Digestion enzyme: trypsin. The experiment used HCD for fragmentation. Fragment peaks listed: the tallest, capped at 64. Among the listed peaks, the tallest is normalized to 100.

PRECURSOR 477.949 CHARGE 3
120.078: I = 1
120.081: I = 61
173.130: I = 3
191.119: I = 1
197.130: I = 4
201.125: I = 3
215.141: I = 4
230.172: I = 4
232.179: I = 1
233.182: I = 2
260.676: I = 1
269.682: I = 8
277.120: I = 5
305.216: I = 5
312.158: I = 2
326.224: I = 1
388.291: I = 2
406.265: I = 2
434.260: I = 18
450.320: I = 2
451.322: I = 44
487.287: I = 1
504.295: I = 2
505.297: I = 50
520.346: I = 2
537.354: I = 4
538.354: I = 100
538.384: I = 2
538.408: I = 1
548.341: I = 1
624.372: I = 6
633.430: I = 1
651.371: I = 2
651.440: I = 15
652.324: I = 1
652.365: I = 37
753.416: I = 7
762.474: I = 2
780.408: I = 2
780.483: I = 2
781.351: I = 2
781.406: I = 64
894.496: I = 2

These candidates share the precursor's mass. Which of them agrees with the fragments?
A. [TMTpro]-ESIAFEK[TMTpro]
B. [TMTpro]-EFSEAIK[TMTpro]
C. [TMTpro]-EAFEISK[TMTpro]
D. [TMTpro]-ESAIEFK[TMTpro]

C, peptide [TMTpro]-EAFEISK[TMTpro]. Looking at matched b and y ions, we get 2 for A, 2 for B, 11 for C and 2 for D.

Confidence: very high, 99%
Peak assignments: 120.081 imm. F, 173.130 internal-IS-CO, 201.125 internal-IS, 260.676 y2-H2O++, 269.682 y2++, 277.120 internal-FE, 305.216 cleaved tag, 326.224 y3++, 406.265 a1, 434.260 b1, 451.322 y1, 487.287 b2-H2O, 505.297 b2, 520.346 y2-H2O, 538.354 y2, 624.372 a3, 633.430 y3-H2O, 651.440 y3, 652.365 b3, 753.416 a4, 762.474 y4-H2O, 780.483 y4, 781.406 b4, 894.496 b5